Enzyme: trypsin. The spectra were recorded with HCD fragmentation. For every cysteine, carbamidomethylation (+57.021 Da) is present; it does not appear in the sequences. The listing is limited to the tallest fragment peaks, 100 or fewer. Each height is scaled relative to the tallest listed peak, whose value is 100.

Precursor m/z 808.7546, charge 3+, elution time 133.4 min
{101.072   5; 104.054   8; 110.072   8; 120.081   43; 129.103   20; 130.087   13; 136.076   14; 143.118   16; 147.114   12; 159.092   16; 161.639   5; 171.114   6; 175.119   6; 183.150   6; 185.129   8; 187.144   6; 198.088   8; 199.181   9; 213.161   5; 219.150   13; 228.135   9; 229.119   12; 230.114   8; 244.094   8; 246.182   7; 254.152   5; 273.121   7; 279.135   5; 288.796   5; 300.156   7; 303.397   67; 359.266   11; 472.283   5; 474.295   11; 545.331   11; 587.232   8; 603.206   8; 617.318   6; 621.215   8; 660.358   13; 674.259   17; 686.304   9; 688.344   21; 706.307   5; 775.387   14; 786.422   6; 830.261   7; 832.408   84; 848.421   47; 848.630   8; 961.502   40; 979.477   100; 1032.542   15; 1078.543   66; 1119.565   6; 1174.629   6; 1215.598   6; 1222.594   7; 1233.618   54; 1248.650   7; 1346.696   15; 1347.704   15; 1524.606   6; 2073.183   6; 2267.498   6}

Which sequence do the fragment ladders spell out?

Neutral precursor mass: 2423.242 Da, from m/z 808.7546 at charge 3+.

The y ions, taken from the C-terminus, build up from water plus a proton (19.018):
y1 147.114: +128.096 = K
y2 246.182: +99.068 = V
y3 359.266: +113.084 = L/I
y4 474.295: +115.029 = D
y5 545.331: +71.036 = A
y6 660.358: +115.027 = D
y7 775.387: +115.029 = D
y8 832.408: +57.021 = G
y9 979.477: +147.069 = F
y10 1078.543: +99.066 = V
y12 1248.650: +170.107 = a mass that would fit A + V, or G + L/I
How far from the last y ion to MH+? 1175.60 = residues left unassigned

b series, read from the N-terminus, starting from a proton (1.007):
b? 848.421: +847.414 = residues left unassigned
b? 961.502: +113.081 = L/I
b? 1032.542: +71.040 = A
b? 1119.565: +87.023 = S
b? 1233.618: +114.053 = perhaps N, or G + G
b? 1346.696: +113.078 = L/I

From b 1119.565, y 1248.650 and the neutral mass: 57.04 = G
From b 1233.618, y 1248.650 and the neutral mass: 57.01 = G

The steps fix [847.414]LASGGLVFGDDADLVK, where a mass stands for residues that they leave open. Any L could be I.

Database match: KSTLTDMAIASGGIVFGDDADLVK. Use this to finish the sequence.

Gap 847.414 -> KSTLTDMA (847.411)
Total: 2423.225 Da calculated, 2423.242 Da from the precursor.

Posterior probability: 99%
Marked peaks: 104.054 is immonium M, 120.081 is immonium F, 129.103 is y1-H2O, 130.087 is y1-NH3, 143.118 is internal-GI-CO, 147.114 is y1, 159.092 is b3^2+, 171.114 is internal-GI, 185.129 is internal-AI, 213.161 is internal-IV, 228.135 is internal-GGI, 229.119 is internal-DL, 246.182 is y2, 273.121 is internal-ASGG, 300.156 is b3-NH3, 359.266 is y3, 474.295 is y4, 545.331 is y5, 617.318 is b13^2+, 660.358 is y6, 688.344 is y14-NH3^2+, 775.387 is y7, 832.408 is y8, 848.421 is b8, 961.502 is b9, 979.477 is y9, 1032.542 is b10, 1078.543 is y10, 1119.565 is b11, 1215.598 is b13-H2O, 1233.618 is b13, 1248.650 is y12, 1346.696 is b14, 1347.704 is b14 isotope